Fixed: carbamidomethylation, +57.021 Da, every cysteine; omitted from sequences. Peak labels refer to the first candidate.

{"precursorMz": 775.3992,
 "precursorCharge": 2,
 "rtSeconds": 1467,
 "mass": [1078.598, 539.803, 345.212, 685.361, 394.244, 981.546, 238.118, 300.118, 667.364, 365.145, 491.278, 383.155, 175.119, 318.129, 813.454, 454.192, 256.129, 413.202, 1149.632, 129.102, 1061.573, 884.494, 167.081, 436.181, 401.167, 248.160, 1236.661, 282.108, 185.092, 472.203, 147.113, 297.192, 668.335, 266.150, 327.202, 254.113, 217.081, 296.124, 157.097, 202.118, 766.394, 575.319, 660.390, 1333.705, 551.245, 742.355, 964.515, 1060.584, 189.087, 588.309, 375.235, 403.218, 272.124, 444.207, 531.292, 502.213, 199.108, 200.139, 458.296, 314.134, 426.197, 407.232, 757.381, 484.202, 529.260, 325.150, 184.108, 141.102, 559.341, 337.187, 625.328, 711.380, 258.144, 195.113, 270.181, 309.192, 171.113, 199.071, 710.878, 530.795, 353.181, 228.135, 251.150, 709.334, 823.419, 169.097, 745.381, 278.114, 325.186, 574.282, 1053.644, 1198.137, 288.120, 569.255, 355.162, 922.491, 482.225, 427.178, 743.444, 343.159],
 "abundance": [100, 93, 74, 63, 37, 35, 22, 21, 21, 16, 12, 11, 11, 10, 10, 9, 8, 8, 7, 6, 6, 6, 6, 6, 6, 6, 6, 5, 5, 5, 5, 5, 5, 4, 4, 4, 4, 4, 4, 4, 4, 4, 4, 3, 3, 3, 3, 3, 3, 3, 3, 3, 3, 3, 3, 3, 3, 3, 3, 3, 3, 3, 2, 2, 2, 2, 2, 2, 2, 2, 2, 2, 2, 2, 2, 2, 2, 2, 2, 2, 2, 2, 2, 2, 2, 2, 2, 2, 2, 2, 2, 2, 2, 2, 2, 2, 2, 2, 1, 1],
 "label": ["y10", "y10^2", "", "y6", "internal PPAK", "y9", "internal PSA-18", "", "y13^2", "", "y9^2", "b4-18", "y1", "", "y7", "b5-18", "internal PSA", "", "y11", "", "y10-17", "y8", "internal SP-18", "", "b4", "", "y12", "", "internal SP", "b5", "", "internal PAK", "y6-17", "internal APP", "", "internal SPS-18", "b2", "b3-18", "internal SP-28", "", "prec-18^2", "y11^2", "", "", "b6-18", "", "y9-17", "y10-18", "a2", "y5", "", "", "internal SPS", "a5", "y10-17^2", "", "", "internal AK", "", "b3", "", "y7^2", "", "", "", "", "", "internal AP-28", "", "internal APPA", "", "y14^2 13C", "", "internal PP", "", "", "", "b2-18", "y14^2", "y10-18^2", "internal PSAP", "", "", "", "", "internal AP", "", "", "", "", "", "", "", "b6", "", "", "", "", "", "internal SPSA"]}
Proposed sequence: Q(deam)SPSAPPAKPPSTQR (firm, 99%)
PTMs: deamidation on Q1; Chemical formula: C66H108N20O23; Monoisotopic mass: 1548.7896 Da; Species: Homo sapiens; Residues whose order the peaks leave open: P11-Q14

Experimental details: Species: Homo sapiens. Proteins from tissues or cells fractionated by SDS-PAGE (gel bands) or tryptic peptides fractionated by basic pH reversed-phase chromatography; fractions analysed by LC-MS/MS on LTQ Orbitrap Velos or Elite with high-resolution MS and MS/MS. Sample conditions: clinical group: histologically normal; time: adult; material: ovary; extract: SDS-PAGE gel protein fractionation; method: gel fractionation, LTQ Orbitrap Elite; fraction: 11. Fragmentation was carried out by HCD.